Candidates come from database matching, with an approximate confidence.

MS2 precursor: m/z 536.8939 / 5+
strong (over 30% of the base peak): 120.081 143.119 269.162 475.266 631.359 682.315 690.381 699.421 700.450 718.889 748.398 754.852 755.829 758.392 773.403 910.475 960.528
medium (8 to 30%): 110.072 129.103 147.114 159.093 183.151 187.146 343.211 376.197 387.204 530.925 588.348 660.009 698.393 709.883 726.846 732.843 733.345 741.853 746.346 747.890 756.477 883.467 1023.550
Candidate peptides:
1. GIFHKDKLPNGQTLTDANVGQWIK (toss-up, 60%)
Precursor neutral mass: 2679.433 Da
Peak annotations:
* 147.114 = y1
* 631.359 = y5
* 718.889 = b13²⁺
* 883.467 = b16²⁺
* 129.103 = y1-H2O
* 709.883 = b13-H2O²⁺
* 910.475 = b17-NH3²⁺
* 143.119 = a2
* 110.072 = imm(H)
* 120.081 = imm(F)
* 159.093 = imm(W)

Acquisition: Origin (species): Acididesulfobacillus acetoxydans. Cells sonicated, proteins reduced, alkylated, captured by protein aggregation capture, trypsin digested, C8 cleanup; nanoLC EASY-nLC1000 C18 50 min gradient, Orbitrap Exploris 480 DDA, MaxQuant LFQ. Experimental condition: strain: DSM 29876; material: cells; medium: anoxic basal medium with glycerol and yeast extract; time: mid-exponential phase; treatment: nitrate as electron acceptor (20 mM nitrate). Protease: trypsin. Instrument = Orbitrap Exploris 480; fragmentation = HCD.